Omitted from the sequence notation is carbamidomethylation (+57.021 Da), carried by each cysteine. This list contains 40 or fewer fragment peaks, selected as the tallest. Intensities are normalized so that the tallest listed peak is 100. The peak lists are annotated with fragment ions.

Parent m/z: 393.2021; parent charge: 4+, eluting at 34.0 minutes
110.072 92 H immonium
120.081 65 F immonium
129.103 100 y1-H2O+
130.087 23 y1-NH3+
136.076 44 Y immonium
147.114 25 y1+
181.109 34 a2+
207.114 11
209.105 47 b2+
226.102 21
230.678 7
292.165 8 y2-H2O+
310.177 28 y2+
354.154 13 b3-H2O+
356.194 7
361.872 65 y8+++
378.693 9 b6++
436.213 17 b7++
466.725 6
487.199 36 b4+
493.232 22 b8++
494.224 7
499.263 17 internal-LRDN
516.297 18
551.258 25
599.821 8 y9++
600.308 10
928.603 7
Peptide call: HAYDLRDNFKYK (99%)
Modified residues: none; Mass error: +3.6 ppm; Intensity explained: 85%; Bond coverage: 8 of 11; Protein: Nebulin isoform X1 (NEB, A0ABM5F1Q5); Protein's organism: Pogona vitticeps; Neutral mass: 1568.779 Da; Residues the ladder does not order: H1-A2, L5-R6, F9-K10

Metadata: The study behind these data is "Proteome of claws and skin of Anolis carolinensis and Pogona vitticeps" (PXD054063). Organisms in this study: Anolis carolinensis and Pogona vitticeps. Sample details: material: back skin. Proteolysis was carried out with trypsin. Tandem mass spectra were obtained on Orbitrap Exploris 480 by means of HCD fragmentation.